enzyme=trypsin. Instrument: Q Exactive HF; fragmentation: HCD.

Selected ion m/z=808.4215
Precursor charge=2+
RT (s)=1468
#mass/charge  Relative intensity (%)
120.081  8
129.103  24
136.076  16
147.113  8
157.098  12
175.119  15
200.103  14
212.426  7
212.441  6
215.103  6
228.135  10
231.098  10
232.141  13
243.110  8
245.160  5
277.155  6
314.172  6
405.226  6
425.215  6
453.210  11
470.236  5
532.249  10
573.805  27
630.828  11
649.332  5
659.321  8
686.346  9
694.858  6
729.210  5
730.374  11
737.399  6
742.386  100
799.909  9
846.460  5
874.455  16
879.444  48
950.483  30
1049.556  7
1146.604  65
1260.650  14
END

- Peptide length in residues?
  Length: 17 residues.

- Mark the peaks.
  129.103 [a2], 157.098 [b2], 175.119 [y1], 200.103 [internal-AQ], 228.135 [b3], 232.141 [y2], 243.110 [internal-QN], 405.226 [internal-PVAH], 453.210 [b5-NH3], 470.236 [b5], 532.249 [y6], 573.805 [y12 2+], 630.828 [y13 2+], 649.332 [b7-NH3], 686.346 [y14-NH3 2+], 694.858 [y14 2+], 730.374 [y15 2+], 737.399 [b8], 742.386 [y8], 799.909 [precursor-NH3 2+], 846.460 [a9], 874.455 [b9], 879.444 [y9], 950.483 [y10], 1049.556 [y11], 1146.604 [y12], 1260.650 [y13]

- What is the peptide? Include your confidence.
  GVAQNPVAHPLGGGEGR
Match confidence: almost certain, 99%
Competing matches: none found